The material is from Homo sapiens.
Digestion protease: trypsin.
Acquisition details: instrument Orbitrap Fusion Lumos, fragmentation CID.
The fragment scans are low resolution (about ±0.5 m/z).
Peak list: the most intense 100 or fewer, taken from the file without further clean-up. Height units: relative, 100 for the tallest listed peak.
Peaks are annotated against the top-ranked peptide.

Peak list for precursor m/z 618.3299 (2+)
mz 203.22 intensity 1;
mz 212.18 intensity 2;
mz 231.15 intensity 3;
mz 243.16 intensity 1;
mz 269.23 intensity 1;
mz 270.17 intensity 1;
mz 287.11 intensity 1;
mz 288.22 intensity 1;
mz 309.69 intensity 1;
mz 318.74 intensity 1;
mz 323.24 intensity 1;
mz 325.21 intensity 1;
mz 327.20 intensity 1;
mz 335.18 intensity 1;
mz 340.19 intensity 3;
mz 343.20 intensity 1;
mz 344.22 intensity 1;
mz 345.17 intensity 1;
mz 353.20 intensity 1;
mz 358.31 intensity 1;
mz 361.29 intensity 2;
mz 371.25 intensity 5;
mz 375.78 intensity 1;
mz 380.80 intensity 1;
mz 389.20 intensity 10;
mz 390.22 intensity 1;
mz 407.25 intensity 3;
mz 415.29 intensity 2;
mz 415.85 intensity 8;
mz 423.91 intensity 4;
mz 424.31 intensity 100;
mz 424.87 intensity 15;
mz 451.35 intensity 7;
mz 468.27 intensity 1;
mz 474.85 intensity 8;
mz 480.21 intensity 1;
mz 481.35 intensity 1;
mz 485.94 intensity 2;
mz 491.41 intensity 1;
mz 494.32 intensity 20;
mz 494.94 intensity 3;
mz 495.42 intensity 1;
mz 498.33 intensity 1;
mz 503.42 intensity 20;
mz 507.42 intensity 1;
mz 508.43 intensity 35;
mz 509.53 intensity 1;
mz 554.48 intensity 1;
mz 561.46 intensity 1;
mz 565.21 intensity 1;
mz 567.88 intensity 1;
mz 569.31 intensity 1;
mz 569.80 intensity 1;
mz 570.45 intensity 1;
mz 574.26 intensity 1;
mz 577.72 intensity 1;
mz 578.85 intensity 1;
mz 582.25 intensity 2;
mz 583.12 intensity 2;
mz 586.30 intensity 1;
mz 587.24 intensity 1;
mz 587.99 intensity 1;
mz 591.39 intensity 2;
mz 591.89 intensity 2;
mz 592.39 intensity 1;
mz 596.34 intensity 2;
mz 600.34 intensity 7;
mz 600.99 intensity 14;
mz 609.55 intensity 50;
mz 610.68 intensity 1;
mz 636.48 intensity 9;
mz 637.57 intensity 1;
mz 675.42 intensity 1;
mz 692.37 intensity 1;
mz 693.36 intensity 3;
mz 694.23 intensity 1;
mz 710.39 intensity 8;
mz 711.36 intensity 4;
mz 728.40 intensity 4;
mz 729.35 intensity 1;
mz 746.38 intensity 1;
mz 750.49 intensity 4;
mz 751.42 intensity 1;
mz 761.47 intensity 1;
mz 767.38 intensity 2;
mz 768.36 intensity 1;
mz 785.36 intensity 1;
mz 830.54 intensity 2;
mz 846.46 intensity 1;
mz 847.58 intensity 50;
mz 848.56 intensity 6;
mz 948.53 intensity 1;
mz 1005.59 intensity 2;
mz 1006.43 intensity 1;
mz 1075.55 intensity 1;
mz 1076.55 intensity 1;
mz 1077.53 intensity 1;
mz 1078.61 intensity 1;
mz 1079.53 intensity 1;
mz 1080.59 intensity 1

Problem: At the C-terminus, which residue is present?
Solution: Lysine, symbol K.

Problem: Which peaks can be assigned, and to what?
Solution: 451.35 = y1 +K(tmtpro), 508.43 = y2 +G, 636.48 = y3 +Q, 750.49 = y4 +N, 847.58 = y5 +P, 424.31 = y5++, 474.85 = y6++ +T, 1005.59 = y7 +G, 503.42 = y7++, 231.15 = b2 +TE, 389.20 = b4 +GT, 600.34 = b6 +PN, 728.40 = b7 +Q, 494.32 = y7-H2O++, 371.25 = b4-H2O, 582.25 = b6-H2O, 710.39 = b7-H2O, 609.55 = p-H2O++, 390.22 = b4 M+1, 509.53 = y2 M+1, 637.57 = y3 M+1, 729.35 = b7 M+1, 751.42 = y4 M+1, 848.56 = y5 M+1, 1006.43 = y7 M+1

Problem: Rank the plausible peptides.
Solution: TEGTPNQGK(tmtpro)
Conf.: very strong, 99%

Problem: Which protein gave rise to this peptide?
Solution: Ribosome-binding protein 1 (RRBP1, Q9P2E9), residues 232 to 240.

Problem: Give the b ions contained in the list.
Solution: b2, b4, b6 and b7.

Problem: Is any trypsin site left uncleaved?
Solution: There are none.

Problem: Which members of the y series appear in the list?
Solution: y1, y2, y3, y4, y5, y6 and y7.